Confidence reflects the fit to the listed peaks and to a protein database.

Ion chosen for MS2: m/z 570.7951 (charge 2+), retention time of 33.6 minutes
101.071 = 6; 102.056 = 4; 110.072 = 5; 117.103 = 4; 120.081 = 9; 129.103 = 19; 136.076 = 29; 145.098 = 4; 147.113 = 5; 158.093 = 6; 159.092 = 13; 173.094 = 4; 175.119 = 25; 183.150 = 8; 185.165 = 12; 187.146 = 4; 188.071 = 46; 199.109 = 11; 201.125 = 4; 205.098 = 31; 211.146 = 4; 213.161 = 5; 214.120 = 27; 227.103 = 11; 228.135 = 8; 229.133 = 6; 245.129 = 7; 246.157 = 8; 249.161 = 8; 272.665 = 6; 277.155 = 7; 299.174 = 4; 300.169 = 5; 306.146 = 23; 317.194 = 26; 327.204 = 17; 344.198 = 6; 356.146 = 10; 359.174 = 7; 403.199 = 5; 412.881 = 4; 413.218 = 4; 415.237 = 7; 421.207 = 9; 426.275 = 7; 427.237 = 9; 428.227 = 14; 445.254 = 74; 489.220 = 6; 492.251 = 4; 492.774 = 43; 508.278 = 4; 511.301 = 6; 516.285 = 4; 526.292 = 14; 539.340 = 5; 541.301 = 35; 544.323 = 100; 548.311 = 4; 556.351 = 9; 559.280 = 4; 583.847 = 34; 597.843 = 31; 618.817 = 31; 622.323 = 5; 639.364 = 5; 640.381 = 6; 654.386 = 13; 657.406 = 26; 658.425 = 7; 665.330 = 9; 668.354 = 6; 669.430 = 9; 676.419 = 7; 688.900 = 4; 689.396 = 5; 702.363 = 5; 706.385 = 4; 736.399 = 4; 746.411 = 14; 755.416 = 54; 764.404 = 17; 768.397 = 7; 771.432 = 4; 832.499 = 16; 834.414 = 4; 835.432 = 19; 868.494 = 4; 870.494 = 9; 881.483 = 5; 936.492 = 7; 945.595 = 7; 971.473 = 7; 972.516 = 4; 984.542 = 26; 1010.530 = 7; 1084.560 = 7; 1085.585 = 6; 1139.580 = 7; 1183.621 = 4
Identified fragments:
205.098	y1 +W
306.146	y2 +T
421.207	b3 +KYE
665.330	b5 +PF
764.404	b6 +V
835.432	b7 +A
936.492	b8 +T
359.174	y3-H2O
702.363	y6-H2O
403.199	b3-H2O
102.056	imm(E)
120.081	imm(F)
136.076	imm(Y)
159.092	imm(W)
Shortlist:
1. KYEPFVATW, 90%
PTMs: none
Calculated monoisotopic mass: 1139.5651 Da
Precursor error: +9.2 ppm
Backbone bonds with an ion: 5 of 8
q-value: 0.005
Source protein: CRISPR-associated endonuclease Cas1 (cas1, A0A1M6MFC4)
Observed mass: 1139.576 Da
Stretches of unproven order: K1-E3, P4-F5
Looks chimeric with: VNIVLHGHNPILSDIIVQAAR, 4+, precursor 570.58. Ions: y1 175.119, b2 214.120, y2 246.157, y3 317.194, b3 327.204, b4 426.275, y4 445.254, y5 544.323, y6 657.406, b6 676.419, b8 870.494, b9 984.542

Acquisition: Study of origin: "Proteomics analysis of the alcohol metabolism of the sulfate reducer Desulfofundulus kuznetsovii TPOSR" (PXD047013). The sample analysed here came from Desulfofundulus sp. TPOSR. Sample conditions: strain: TPOSR (DSM 110707); genome: GCF_011393055.1; material: cells; treatment: lactate (20 mM) as electron donor; time: mid-exponential phase. Protein digestion was performed with trypsin. Recorded with HCD fragmentation (instrument: Orbitrap Exploris 480).